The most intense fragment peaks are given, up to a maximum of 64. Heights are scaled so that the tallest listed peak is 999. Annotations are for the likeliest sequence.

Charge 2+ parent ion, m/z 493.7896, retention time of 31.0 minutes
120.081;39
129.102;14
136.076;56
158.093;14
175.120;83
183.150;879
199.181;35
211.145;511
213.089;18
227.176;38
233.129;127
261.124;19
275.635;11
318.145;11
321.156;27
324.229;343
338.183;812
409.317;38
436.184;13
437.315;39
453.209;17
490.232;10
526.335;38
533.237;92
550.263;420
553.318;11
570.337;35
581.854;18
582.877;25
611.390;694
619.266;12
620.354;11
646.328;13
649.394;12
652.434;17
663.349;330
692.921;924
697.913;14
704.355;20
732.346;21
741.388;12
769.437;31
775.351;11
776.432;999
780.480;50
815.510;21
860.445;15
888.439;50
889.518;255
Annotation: 136.076 imm Y | 158.093 y1-NH3+ | 175.120 y1+ | 183.150 a2+ | 199.181 internal IL-CO | 211.145 b2+ | 213.089 internal PD | 227.176 internal IL | 275.635 y4++ | 321.156 y2-NH3+ | 324.229 b3+ | 338.183 y2+ | 409.317 a4+ | 436.184 y3-NH3+ | 437.315 b4+ | 453.209 y3+ | 533.237 y4-NH3+ | 550.263 y4+ | 646.328 y5-NH3+ | 649.394 b6+ | 663.349 y5+ | 776.432 y6+ | 889.518 y7+
Candidate peptides:
#1 PILLPDYR (99%)
Modifications: none | Share of listed intensity explained: 69% | Precursor neutral mass: 985.565 Da | Residues whose order the peaks leave open: none

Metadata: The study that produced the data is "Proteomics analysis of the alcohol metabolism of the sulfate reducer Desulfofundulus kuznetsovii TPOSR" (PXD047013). The sample originates from Desulfofundulus sp. TPOSR. Conditions of this sample: strain: TPOSR (DSM 110707); genome: GCF_011393055.1; material: cells; treatment: lactate (20 mM) as electron donor; time: mid-exponential phase. enzyme=trypsin. The spectra come from Orbitrap Exploris 480, and fragmentation was by HCD.